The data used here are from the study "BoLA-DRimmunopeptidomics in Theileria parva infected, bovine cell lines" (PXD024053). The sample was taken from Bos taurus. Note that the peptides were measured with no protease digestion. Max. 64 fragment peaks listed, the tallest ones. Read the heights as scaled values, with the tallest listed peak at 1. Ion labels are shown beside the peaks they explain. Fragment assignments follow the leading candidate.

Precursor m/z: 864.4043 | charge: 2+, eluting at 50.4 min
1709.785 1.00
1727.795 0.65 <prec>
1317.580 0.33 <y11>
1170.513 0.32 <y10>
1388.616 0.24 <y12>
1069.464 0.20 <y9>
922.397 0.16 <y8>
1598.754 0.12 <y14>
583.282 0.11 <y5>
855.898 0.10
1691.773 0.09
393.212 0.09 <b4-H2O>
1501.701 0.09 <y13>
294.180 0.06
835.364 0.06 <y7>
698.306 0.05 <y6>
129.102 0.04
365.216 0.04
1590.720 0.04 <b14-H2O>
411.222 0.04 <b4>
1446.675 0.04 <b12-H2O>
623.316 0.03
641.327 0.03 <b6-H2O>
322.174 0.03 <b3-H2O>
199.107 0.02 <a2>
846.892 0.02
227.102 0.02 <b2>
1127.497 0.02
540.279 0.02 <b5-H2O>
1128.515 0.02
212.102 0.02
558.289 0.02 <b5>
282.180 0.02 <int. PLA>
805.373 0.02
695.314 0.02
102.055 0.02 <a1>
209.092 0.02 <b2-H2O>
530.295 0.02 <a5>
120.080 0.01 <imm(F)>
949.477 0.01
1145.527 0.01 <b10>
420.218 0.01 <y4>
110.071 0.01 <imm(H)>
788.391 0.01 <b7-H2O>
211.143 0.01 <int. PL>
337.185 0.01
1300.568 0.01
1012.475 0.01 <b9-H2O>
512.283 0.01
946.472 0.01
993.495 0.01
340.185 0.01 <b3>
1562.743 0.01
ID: EPLAFTFSHDYRGST
Confidence: 99%
Chemical formula: C78H110N20O25; Mass error: -0.6 ppm; Share of listed intensity explained: 64%; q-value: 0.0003; Source protein: Apolipoprotein B (APOB, E1BNR0)